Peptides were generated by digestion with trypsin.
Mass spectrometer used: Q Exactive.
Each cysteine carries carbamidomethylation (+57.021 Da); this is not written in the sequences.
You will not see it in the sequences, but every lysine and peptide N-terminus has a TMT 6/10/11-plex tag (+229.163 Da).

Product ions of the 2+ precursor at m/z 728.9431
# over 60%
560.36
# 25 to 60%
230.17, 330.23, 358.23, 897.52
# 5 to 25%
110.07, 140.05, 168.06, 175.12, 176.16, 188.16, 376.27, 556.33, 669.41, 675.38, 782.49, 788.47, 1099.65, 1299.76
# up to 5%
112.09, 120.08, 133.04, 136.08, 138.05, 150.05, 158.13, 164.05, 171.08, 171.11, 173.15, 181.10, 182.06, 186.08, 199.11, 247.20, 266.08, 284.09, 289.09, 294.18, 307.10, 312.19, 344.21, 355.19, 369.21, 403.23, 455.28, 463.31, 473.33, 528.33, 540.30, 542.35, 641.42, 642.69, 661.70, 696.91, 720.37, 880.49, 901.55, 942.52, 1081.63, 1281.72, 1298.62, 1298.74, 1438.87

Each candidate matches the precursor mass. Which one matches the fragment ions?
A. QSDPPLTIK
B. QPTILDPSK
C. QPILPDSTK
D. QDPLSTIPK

Best fit: B
Compare the matched b and y ions: 3 for A, 13 for B, 4 for C and 4 for D.

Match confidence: 99%
Assigned peaks: 171.11: internal PT-CO, 181.10: internal PT-H2O, 199.11: internal PT, 230.17: cleaved tag, 294.18: internal PTI-H2O, 312.19: internal PTI, 330.23: a1, 358.23: b1, 376.27: y1, 455.28: b2, 463.31: y2, 528.33: a3, 540.30: internal PTILD, 542.35: y3-H2O, 556.33: b3, 560.36: y3, 641.42: a4, 669.41: b4, 675.38: y4, 782.49: b5, 788.47: y5, 880.49: b6-NH3, 897.52: b6, 901.55: y6, 1081.63: y8-H2O, 1099.65: y8